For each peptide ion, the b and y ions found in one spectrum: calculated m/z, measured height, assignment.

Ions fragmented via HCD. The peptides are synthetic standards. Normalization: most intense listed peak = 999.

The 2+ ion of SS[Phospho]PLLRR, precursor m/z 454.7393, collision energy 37
175.119 999 (y1)
279.198 40 (y4++)
327.724 859 (y5++)
331.220 80 (y2)
444.304 190 (y3)
557.388 230 (y4)

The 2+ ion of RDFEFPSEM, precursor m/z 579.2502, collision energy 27
150.058 280 (y1)
279.101 60 (y2)
348.161 10 (b5++)
366.133 30 (y3)
396.687 20 (b6++)
419.204 10 (b3)
440.203 10 (b7++)
463.186 350 (y4)
548.246 280 (b4)
610.254 50 (y5)
695.315 999 (b5)
879.400 270 (b7)
1008.442 370 (b8)

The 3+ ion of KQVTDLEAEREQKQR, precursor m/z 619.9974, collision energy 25
643.844 400 (y10++)
751.882 400 (y12++)
801.416 799 (y13++)
865.445 999 (y14++)

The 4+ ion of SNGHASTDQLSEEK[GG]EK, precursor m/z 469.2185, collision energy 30
147.113 160 (y1)
202.082 100 (b2)
259.650 30 (y3++)
276.155 110 (y2)
385.657 370 (b8++)
396.163 50 (b4)
432.209 90 (y6++)
449.686 340 (b9++)
467.200 100 (b5)
488.751 60 (y7++)
506.228 60 (b10++)
518.293 420 (y3)
554.232 60 (b6)
558.264 50 (y14+++)
610.294 50 (y9++)
647.336 539 (y4)
655.279 80 (b7)
660.818 40 (y10++)
770.306 400 (b8)
776.378 729 (y5)
863.411 999 (y6)
898.365 430 (b9)
976.495 60 (y7)